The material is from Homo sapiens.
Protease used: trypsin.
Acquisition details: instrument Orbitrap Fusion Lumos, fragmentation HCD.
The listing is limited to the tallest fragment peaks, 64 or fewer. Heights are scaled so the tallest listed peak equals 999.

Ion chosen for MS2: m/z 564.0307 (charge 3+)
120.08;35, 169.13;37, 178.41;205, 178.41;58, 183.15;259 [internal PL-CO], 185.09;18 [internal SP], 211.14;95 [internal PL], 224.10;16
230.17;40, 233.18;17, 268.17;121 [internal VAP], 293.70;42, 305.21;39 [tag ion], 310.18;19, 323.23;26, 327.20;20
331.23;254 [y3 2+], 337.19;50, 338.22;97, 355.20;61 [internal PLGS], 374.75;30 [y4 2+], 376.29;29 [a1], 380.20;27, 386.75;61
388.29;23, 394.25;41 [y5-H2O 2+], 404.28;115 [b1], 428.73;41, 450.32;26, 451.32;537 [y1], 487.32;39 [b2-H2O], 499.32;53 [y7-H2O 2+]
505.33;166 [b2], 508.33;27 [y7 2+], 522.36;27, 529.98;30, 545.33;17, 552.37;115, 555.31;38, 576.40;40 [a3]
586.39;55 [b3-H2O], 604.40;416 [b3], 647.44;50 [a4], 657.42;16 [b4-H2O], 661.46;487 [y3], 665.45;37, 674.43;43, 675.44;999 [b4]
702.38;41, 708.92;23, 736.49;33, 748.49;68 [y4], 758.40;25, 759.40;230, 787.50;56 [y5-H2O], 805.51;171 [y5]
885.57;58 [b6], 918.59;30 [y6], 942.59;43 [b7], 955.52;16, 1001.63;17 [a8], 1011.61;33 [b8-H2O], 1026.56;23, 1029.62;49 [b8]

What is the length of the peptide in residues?
A total of 11 residues.

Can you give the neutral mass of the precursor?
Multiplying (m/z − 1.00728) by 3 gives a neutral mass of 1689.070 Da.

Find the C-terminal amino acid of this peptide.
K, lysine.

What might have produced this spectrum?
(+304.21)-VTVAPLGSPLK(+304.21)
Certainty: almost certain
Competing matches: -

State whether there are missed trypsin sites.
It has none.